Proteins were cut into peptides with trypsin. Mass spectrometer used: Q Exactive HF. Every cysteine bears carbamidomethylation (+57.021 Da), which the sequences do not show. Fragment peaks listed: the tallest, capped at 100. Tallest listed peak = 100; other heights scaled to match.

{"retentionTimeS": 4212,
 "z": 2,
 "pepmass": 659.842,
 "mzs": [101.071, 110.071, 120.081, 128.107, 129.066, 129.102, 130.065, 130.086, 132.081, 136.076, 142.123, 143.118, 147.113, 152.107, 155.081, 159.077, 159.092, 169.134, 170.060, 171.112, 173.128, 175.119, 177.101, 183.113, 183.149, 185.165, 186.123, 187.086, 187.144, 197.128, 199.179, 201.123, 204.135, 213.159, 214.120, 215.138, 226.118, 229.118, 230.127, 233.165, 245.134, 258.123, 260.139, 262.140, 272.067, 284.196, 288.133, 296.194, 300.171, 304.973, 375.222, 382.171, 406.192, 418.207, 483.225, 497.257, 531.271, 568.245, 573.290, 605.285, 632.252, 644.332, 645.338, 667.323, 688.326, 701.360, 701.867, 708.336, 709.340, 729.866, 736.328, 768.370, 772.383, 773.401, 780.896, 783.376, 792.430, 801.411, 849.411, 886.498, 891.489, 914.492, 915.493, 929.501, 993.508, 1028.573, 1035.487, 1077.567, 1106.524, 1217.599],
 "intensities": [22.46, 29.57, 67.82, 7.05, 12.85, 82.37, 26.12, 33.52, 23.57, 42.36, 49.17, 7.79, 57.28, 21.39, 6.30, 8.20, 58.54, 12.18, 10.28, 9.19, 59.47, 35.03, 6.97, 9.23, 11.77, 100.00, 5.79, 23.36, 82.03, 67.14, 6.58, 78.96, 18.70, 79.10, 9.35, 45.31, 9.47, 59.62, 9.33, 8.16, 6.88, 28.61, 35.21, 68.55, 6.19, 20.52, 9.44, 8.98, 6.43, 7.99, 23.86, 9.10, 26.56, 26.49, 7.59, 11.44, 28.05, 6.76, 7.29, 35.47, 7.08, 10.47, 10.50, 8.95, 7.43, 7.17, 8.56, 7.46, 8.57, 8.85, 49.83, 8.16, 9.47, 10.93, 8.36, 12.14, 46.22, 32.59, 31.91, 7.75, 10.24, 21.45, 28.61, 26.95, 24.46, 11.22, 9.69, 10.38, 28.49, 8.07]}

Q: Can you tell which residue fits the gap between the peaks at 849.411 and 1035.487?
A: The step is 186.076; tryptophan (W) has residue mass 186.079 and matches it.

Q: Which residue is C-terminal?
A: Lysine, K.

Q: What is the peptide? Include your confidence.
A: IVAWLMAQSDGK [0.99]

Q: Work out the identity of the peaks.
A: 147.113 y1 | 204.135 y2 | 406.192 y4 | 605.285 y6 | 736.328 y7 | 849.411 y8 | 1035.487 y9 | 1106.524 y10 | 213.159 b2 | 284.196 b3 | 129.102 y1-H2O | 130.086 y1-NH3 | 186.123 y2-H2O | 185.165 a2 | 101.071 imm. Q | 159.092 imm. W

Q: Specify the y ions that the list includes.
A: y1, y2, y4, y6, y7, y8, y9 and y10.

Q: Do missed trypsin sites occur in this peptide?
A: Missed sites: 0.